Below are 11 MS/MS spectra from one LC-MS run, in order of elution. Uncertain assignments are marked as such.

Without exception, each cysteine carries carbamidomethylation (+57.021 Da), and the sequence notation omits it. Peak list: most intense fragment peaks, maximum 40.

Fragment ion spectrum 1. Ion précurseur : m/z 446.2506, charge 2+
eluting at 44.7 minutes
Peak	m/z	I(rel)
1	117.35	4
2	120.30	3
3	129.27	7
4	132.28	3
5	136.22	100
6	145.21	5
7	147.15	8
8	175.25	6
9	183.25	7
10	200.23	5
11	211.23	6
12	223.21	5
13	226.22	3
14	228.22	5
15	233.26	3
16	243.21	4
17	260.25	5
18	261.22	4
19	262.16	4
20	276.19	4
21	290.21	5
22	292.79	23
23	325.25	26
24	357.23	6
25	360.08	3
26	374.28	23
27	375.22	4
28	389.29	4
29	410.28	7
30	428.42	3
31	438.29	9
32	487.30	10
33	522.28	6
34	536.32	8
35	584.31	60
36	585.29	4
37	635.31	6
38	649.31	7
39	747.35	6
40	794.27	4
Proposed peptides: {"GSYPINLK": 0.95}
Elemental formula: C41H66N10O12
Error: +0.5 ppm
Explained intensity: 63%
Bonds covered: 6 of 7
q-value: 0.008
Precursor neutral mass: 890.487 Da
Peak identities: 147.15 (y1), 260.25 (y2), 374.28 (y3), 487.30 (y4), 584.31 (y5), 292.79 (y5++), 747.35 (y6), 145.21 (b2), 243.21 (y2-NH3), 357.23 (y3-NH3), 290.21 (b3-H2O), 136.22 (Y immonium), 375.22 (y3 isotope), 585.29 (y5 isotope)

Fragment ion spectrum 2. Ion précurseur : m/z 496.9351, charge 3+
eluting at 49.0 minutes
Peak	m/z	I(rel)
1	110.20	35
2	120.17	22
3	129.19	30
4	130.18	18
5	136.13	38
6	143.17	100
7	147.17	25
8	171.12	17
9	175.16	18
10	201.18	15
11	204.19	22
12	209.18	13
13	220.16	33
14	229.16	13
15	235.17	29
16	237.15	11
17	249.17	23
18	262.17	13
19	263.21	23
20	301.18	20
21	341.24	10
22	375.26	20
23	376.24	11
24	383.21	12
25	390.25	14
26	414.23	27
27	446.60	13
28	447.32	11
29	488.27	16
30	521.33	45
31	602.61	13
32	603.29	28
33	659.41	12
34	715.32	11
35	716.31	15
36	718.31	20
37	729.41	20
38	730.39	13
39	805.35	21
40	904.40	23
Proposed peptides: no reliable match
Precursor neutral mass: 1487.783 Da

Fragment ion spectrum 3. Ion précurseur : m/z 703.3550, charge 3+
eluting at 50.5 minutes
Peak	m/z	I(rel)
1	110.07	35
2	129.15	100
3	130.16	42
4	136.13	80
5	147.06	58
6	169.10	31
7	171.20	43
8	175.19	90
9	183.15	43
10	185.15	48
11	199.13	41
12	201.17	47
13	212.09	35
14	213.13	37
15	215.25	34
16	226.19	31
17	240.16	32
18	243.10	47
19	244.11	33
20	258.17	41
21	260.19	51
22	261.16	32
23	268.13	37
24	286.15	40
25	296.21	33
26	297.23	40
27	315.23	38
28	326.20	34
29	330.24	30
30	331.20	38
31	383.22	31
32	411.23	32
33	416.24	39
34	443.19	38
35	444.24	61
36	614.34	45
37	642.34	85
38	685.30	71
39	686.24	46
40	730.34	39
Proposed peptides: unidentified
Precursor neutral mass: 2107.043 Da

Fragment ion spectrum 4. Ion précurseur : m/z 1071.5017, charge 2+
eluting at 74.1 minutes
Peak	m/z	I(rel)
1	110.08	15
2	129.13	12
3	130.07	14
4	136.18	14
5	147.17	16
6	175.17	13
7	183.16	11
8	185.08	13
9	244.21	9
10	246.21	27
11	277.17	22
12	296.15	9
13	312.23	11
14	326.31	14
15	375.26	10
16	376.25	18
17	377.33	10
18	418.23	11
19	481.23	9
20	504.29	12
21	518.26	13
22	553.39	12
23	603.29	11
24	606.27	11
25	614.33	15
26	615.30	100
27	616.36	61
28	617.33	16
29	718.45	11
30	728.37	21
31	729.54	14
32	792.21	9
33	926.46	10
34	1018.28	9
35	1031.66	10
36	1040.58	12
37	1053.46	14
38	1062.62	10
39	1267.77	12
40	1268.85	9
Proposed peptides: not identified
Precursor neutral mass: 2140.989 Da

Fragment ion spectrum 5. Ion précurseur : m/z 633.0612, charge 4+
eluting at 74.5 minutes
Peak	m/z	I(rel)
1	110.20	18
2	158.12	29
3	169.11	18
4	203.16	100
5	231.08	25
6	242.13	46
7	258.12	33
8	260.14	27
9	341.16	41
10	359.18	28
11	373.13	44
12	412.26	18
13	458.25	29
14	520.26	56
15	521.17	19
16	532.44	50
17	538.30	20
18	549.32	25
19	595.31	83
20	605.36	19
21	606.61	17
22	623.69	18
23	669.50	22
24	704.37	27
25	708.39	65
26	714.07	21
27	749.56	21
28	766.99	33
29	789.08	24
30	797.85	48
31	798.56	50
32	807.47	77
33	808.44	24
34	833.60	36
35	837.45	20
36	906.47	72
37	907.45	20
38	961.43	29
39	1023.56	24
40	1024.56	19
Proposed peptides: unidentified
Precursor neutral mass: 2528.216 Da

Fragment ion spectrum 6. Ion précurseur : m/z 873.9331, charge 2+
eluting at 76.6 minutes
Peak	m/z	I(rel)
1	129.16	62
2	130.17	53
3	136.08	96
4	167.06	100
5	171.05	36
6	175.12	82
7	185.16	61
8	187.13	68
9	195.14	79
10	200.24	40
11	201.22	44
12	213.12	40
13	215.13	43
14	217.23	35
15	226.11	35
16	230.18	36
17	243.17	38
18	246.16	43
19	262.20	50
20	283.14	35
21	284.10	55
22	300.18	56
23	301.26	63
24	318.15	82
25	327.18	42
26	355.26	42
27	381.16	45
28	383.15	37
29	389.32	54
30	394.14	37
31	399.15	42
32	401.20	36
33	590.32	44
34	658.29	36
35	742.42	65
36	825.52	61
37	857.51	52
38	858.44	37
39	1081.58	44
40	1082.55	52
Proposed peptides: no confident match
Precursor neutral mass: 1745.852 Da

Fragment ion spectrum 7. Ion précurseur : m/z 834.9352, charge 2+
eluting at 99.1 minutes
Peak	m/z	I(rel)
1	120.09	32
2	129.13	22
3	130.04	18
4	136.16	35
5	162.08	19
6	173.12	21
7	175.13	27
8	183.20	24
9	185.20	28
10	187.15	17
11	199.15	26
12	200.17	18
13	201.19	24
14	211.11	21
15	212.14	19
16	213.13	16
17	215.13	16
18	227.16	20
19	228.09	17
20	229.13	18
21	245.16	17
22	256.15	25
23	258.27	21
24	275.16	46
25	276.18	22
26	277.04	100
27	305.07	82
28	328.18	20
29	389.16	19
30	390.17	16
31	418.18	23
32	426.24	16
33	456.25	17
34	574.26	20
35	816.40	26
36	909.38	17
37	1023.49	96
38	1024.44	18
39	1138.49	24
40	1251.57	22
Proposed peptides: unassigned
Precursor neutral mass: 1667.856 Da

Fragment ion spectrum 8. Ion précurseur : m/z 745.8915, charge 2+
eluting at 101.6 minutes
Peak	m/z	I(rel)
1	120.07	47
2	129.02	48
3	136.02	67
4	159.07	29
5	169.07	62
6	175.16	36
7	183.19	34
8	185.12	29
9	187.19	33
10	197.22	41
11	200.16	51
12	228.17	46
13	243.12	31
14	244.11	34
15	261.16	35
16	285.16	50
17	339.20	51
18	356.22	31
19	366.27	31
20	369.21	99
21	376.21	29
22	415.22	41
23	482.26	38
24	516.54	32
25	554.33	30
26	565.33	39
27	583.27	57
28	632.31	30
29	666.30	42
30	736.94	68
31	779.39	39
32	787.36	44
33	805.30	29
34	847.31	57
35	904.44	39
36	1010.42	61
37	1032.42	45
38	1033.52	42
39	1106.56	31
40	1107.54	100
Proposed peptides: {"GADLTLDTVITDTR": 0.60, "other": 0.40}
Precursor neutral mass: 1489.768 Da
Peak identities: 175.16 (y1), 805.30 (y7), 1033.52 (y9), 129.02 (b2), 244.11 (b3), 787.36 (b8), 339.20 (b4-H2O), 554.33 (b6-NH3), 736.94 (p-H2O++)

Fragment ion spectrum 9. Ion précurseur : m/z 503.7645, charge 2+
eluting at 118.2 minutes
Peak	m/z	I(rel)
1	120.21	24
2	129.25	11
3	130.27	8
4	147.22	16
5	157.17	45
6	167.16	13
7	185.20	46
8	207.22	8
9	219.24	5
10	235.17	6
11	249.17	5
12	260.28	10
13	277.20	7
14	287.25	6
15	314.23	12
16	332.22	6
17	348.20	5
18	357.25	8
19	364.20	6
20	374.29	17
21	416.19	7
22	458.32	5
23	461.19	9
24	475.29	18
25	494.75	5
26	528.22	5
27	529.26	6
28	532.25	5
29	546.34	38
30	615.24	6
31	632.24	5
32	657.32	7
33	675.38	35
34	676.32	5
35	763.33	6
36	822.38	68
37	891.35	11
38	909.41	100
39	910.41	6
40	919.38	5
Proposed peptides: no peptide assigned
Precursor neutral mass: 1005.514 Da

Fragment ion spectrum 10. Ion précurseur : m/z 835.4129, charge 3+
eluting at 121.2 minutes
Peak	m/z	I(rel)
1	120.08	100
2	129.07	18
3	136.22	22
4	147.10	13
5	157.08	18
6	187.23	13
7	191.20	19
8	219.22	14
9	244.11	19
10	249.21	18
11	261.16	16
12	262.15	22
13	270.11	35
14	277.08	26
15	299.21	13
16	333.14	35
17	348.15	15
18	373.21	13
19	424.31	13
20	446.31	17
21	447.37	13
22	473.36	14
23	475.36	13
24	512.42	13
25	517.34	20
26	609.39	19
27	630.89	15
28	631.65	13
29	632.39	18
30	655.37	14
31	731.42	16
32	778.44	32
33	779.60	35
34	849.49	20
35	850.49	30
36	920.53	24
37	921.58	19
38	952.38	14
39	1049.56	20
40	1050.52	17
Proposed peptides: {"GVLFNSGEFDGLAFEAAFNAIADK via the M+1 peak": 0.90}
Elemental formula: C115H167N27O36
Explained intensity: 52%
Bonds covered: 12 of 23
Precursor neutral mass: 2503.217 Da (M+1 peak)
Peak identities: 147.10 (y1), 262.15 (y2), 333.14 (y3), 446.31 (y4), 517.34 (y5), 778.44 (y7), 849.49 (y8), 920.53 (y9), 1049.56 (y10), 850.49 (y16++), 157.08 (b2), 270.11 (b3), 244.11 (y2-H2O), 129.07 (a2 or y1-H2O), 120.08 (F immonium), 1050.52 (y10 isotope)

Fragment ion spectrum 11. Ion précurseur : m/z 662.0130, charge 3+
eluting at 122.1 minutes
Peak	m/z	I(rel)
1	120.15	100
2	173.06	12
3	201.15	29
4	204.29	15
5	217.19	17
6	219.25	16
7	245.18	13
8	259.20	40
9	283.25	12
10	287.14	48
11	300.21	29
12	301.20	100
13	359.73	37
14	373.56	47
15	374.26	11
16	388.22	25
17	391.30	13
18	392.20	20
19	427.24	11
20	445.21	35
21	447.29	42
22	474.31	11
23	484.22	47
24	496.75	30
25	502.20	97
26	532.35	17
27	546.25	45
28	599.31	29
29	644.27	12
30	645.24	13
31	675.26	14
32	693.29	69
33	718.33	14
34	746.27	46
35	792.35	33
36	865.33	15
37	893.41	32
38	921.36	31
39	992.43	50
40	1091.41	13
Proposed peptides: no reliable match
Precursor neutral mass: 1983.017 Da

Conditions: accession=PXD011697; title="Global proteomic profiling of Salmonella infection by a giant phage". The sample is from Salmonella phage SPN3US. The study asks whether mass spectrometry can characterise the proteome of the giant Salmonella phage SPN3US during liquid infection of Salmonella Typhimurium. Cultures were infected with phage or mock-infected with buffer and sampled at several time points after infection. Whole-cell proteins were separated by SDS-PAGE and each lane was cut into slices for LC-MS/MS. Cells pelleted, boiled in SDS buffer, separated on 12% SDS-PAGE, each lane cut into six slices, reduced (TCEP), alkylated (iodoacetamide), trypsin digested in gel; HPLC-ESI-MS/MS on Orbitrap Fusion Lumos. The sample: material: cells; medium: M9CA medium with glucose. Digestion: trypsin. Tandem mass spectra were obtained on Orbitrap Fusion Lumos. Fragments were measured at unit resolution, so match them within 0.5 m/z.